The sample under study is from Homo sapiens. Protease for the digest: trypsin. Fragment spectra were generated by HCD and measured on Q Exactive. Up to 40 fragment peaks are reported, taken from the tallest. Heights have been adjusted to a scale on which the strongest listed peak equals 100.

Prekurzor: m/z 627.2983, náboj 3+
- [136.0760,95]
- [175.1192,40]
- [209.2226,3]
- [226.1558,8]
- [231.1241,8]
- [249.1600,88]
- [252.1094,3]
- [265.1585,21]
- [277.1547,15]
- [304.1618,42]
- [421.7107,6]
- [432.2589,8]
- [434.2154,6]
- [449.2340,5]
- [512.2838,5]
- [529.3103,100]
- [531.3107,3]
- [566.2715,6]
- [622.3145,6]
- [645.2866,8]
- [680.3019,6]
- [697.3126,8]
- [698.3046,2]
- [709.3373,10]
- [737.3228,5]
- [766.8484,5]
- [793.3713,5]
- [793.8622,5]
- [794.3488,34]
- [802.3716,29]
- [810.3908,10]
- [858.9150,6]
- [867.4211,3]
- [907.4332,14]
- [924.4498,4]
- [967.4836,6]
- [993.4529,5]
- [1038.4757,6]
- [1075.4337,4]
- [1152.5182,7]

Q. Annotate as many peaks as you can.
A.
- y1 +R, 175.1192
- y2 +E, 304.1618
- y3 +K, 432.2589
- y4 +P, 529.3103
- y4²⁺, 265.1585
- y5 +C[Trioxidation], 680.3019
- y6 +G, 737.3228
- y7 +G, 794.3488
- y8 +L, 907.4332
- y9 +M, 1038.4757
- y10 +N, 1152.5182
- y11²⁺ +H, 645.2866
- y12²⁺ +K, 709.3373
- y13²⁺ +D, 766.8484
- y14²⁺ +A, 802.3716
- y15²⁺ +I, 858.9150
- b2 +YI, 277.1547
- b7²⁺, 421.7107
- y4-NH3, 512.2838
- y14-H2O²⁺, 793.3713
- y14-NH3²⁺, 793.8622
- a2, 249.1600
- int(PK), 226.1558
- int(HN), 252.1094
- imm Y, 136.0760

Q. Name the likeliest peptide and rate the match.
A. YIADKHNMLGGC[Trioxidation]PKER
Certainty: 90%

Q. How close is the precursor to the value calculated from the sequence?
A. Theoretical m/z = 627.2978, thus error = +0.8 ppm.

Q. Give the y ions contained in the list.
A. y1, y2, y3, y4, y5, y6, y7, y8, y9, y10, y11, y12, y13, y14 and y15.

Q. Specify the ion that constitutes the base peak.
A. m/z 529.3103 is assigned as y4, that is, the last 4 residues (PKER), charge 1+.

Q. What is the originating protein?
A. Glutathione S-transferase class-mu 26 kDa isozyme (P08515, Schistosoma japonicum), residues 74 to 89.